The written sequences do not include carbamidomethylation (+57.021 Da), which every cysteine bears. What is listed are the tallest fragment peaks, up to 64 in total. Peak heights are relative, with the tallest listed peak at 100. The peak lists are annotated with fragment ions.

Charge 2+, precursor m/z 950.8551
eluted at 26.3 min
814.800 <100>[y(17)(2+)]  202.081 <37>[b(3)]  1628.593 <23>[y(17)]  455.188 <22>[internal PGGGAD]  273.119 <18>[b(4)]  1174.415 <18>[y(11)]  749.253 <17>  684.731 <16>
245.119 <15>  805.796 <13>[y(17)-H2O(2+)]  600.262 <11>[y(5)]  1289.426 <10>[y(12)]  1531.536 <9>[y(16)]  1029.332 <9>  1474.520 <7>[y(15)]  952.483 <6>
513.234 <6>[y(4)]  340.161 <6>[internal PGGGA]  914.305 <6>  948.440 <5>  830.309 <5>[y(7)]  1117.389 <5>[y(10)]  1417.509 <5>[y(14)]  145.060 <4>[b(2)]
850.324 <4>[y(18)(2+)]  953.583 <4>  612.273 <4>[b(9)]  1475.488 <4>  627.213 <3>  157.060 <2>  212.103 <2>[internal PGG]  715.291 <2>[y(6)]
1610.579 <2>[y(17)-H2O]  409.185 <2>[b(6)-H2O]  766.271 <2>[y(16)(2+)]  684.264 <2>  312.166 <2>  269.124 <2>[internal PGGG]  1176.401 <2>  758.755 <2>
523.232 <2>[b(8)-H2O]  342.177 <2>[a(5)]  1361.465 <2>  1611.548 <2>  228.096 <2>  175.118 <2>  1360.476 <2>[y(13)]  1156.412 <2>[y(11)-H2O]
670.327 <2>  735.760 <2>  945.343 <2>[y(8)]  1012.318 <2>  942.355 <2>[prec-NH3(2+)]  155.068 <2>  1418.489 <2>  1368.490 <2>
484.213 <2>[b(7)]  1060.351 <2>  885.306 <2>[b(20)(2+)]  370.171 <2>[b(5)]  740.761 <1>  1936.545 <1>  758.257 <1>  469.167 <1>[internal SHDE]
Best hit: SGGAPGGGADGGDDDDSHDEL (firm)
Error: -1.8 ppm
Backbone bonds with an ion: 16 of 20
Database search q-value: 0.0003

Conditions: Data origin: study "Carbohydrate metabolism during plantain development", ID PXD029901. The sample is from Musa AAB Group. Fruit pulp proteomes of two plantain banana cultivars were followed from bunch emergence to maturity to study starch and sugar synthesis and breakdown. Five plants per cultivar were sampled repeatedly, one fruit per plant, at successive weeks after bunch emergence (6 to 12 weeks analysed by proteomics), combined with metabolite quantification and flux modelling. Lyophilized fruit pulp; phenol extraction with ammonium acetate precipitation; 20 µg protein trypsin digested, C18 spin column cleanup; Ultimate 3000 UPLC with Q Exactive Orbitrap; label-free quantification in Progenesis with Mascot search. Experimental condition: material: fruit pulp; extract: phenol extraction, ammonium acetate precipitation, tryptic digest. The proteins underwent trypsin digestion. Source instrument: Q Exactive.